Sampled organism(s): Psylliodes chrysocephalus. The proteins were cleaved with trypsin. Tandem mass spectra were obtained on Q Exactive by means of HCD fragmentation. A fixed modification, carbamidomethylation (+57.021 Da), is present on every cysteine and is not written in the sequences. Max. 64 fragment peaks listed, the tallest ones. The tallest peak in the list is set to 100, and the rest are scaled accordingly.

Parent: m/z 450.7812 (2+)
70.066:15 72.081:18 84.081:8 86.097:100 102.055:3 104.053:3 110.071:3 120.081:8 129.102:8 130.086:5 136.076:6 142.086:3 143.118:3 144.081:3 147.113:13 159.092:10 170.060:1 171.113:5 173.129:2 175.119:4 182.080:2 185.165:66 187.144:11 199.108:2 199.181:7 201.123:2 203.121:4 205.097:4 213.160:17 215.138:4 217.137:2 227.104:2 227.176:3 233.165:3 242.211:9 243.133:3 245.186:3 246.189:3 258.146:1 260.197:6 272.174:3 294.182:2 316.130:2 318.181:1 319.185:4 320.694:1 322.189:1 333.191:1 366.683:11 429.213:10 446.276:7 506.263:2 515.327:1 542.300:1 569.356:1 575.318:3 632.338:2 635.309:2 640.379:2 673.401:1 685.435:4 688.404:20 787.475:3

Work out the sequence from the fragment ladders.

Taking the precursor at m/z 450.7812 with its charge of 2+, we get a neutral mass of 899.548 Da.

Series: y; read from: C-terminus; start: water plus a proton (19.018):
y1 147.113: +128.095 = K
y2 260.197: +113.084 = L/I
y3 446.276: +186.079 = W
y4 575.318: +129.042 = E
y5 688.404: +113.086 = L/I
y6 787.475: +99.071 = V
Step from the last y ion to MH+: 113.08 = L/I

We match the spectrum to LVLEWIK, calculated mass 899.548 Da. These steps cannot tell L from I.

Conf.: 99%
What each peak is: immonium V = 72.081, immonium K-NH3 = 84.081, immonium L/I = 86.097, immonium E = 102.055, y1-H2O+ = 129.102, y1-NH3+ = 130.086, y1+ = 147.113, immonium W = 159.092, a2+ = 185.165, b2+ = 213.160, int. LE-CO = 215.138, int. LE = 243.133, y2+ = 260.197, int. EW = 316.130, int. LEW = 429.213, y3+ = 446.276, int. LEWI = 542.300, y4+ = 575.318, y5+ = 688.404, y6+ = 787.475